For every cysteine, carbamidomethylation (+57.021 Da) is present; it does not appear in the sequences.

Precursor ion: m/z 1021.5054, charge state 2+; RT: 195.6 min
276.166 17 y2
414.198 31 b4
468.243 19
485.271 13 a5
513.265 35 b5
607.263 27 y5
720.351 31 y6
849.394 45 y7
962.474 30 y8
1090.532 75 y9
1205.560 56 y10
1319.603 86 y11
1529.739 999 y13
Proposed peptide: ADLNVPLNDQLEITDDTR [0.99]
Chemical formula: C85H140N24O34
Monoisotopic mass: 2040.9964 Da
Error: -0.1 ppm
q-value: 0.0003
Measured neutral mass: 2040.996 Da
Order not fixed by the main ion series: A1-N4, P6-L7, T14-D16, T17-R18

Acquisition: The analysed material came from Physcomitrium patens. Protease: trypsin. The mass spectrometer used for acquisition was LTQ Orbitrap Velos.